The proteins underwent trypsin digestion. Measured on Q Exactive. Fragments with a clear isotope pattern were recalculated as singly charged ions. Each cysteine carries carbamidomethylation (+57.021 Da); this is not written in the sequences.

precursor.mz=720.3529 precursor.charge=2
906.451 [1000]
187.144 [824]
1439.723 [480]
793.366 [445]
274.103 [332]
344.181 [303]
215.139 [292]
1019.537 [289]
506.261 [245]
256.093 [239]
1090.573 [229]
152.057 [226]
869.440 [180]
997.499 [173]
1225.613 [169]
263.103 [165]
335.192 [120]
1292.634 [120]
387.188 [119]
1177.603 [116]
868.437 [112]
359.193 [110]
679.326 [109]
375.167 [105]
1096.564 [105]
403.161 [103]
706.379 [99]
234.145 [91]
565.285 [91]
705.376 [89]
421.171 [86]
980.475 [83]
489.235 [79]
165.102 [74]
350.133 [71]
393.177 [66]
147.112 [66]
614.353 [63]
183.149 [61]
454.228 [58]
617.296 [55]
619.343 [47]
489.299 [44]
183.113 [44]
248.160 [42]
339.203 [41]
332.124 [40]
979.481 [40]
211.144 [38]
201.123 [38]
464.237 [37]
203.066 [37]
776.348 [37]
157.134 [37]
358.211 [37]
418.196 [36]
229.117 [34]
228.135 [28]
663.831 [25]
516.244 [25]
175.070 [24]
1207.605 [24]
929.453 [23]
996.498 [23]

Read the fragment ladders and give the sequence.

The neutral mass calculated from the precursor m/z 720.3529 and charge 2+ is 1438.691 Da.

y series, C-terminal end first, starting from the mass of water plus a proton (19.018):
y1 147.112: +128.094 = K
y2 234.145: +87.033 = S
y3 335.192: +101.047 = T
y4 464.237: +129.045 = E
y5 565.285: +101.048 = T
y6 679.326: +114.041 = N
y7 793.366: +114.040 = N
y8 906.451: +113.085 = L/I
y9 1019.537: +113.086 = L/I
y10 1090.573: +71.036 = A
y11 1177.603: +87.030 = S
y12 1292.634: +115.031 = a mass that would fit D
Intact peptide (MH+) less the final y ion: 147.06 = F

Series: b; read from: N-terminus; start: a proton (1.007):
b2 263.103: +262.096 = a gap (could be D + F, or M + M, in either order)
b3 350.133: +87.030 = S
b4 421.171: +71.038 = A

Sequence with mass gaps: F{115.031}SALLNNTETSK. L is written for L/I.

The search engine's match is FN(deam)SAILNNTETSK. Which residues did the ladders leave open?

- N(deam): calculated 115.027, observed 115.031
Peptide mass: 1438.694 Da (calculated).

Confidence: 99%
Fragment assignments:
147.112 y1
234.145 y2
256.093 internal N(deam)SA-H2O
263.103 b2
274.103 internal N(deam)SA
332.124 b3-H2O
335.192 y3
350.133 b3
387.188 internal N(deam)SAI
393.177 a4
403.161 b4-H2O
421.171 b4
464.237 y4
516.244 b5-H2O
565.285 y5
679.326 y6
776.348 y7-NH3
793.366 y7
906.451 y8
1019.537 y9
1090.573 y10
1177.603 y11
1292.634 y12